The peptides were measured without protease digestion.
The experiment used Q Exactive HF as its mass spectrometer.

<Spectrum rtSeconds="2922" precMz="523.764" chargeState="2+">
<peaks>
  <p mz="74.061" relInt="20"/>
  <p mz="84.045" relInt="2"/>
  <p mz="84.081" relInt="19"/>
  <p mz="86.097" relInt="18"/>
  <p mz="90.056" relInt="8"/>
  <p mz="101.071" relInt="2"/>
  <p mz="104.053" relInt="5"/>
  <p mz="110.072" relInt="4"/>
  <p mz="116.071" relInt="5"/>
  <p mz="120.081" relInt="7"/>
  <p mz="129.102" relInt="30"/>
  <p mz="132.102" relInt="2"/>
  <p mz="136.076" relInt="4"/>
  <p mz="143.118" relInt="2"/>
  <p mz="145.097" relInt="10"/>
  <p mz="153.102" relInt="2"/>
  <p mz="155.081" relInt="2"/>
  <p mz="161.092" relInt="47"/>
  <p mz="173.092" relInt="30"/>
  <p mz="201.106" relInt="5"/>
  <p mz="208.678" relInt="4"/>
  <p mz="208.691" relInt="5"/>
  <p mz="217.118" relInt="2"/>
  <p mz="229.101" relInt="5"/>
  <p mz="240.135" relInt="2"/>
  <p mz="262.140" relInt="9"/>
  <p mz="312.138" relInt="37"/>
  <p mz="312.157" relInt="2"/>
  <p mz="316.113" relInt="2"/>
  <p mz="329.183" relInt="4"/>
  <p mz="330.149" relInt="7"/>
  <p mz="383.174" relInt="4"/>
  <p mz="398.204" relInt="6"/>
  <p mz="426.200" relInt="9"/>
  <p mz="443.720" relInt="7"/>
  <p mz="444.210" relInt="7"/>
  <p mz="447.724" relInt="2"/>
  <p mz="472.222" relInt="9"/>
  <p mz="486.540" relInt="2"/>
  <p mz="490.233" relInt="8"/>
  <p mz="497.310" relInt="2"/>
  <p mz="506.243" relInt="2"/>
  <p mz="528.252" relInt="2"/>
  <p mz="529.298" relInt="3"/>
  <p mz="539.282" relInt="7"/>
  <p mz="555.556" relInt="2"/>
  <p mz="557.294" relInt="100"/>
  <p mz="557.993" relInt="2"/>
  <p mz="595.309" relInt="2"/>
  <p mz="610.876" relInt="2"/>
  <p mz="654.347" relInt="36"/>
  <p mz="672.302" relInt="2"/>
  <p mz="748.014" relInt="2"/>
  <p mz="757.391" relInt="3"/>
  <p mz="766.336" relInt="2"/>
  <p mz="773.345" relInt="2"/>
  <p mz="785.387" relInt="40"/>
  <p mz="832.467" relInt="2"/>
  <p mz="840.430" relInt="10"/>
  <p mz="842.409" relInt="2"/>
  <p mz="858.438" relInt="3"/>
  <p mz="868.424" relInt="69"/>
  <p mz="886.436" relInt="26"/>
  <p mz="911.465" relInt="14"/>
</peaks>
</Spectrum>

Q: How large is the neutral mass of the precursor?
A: (m/z − 1.00728) × 2 = 1045.513 Da.

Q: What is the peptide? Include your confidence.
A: KEADLPMTAA, probability 99%

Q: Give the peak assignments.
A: T immonium (74.061), E-H2O immonium (84.045), K-NH3 immonium (84.081), L/I immonium (86.097), y1 (90.056), M immonium (104.053), TA-CO internal (145.097), TA-H2O internal (155.081), y2 (161.092), TA internal (173.092), PM-CO internal (201.106), PM internal (229.101), b2-H2O (240.135), y3 (262.140), PMT-H2O internal (312.138), b3-NH3 (312.157), EAD internal (316.113), b3 (329.183), PMT internal (330.149), b4-H2O (426.200), b8²⁺ (443.720), b4 (444.210), y5-H2O (472.222), y5 (490.233), a5 (529.298), b5-H2O (539.282), b5 (557.294), b6 (654.347), a7 (757.391), b7 (785.387), a8 (858.438), b8-H2O (868.424), b8 (886.436)

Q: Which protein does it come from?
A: DDB1- and CUL4-associated factor 1 (DCAF1, Q9Y4B6), residues 872 to 881.